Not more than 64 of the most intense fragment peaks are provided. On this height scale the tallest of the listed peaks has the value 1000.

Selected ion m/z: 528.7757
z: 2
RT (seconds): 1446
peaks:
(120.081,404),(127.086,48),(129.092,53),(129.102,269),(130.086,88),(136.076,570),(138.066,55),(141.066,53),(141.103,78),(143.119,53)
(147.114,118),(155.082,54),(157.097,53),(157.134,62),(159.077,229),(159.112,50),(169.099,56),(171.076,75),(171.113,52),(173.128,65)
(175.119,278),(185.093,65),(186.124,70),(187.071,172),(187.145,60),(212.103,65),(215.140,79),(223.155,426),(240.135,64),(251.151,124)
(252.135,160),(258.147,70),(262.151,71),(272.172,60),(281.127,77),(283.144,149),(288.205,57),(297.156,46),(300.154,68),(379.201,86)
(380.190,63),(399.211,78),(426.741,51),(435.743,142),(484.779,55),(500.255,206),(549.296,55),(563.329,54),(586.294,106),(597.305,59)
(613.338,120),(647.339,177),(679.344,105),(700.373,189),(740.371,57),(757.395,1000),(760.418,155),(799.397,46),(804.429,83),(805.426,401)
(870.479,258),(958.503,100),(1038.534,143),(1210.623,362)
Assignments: {"y_1 +R": 175.119, "y_2 +S": 262.151, "y_3 +H": 399.211, "y_4 +T": 500.255, "y_5 +L": 613.338, "y_6 +S": 700.373, "y_7 +G": 757.395, "y_7 2+": 379.201, "y_8 +L": 870.479, "y_8 2+": 435.743, "b_2 +DA": 187.071, "b_3 +L": 300.154, "y_7-NH3": 740.371, "y_8-H2O 2+": 426.741, "a_2": 159.077, "LGS-H2O internal": 240.135, "LGS internal": 258.147}
Peptide: DALGSLTHSR
Conf.: 0.99
Chemical formula: C43H73N15O16
Calculated mass: 1055.5360 Da
Precursor error: +0.8 ppm
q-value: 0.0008
Organism: Homo sapiens
Precursor neutral mass: 1055.537 Da
Specificity: one end was not made by the enzyme

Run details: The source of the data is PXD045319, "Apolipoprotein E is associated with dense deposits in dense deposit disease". The sample analysed here came from Homo sapiens. Recorded for this sample: material: laser-microdissected glomeruli (FFPE kidney biopsy). Digestion enzyme: trypsin.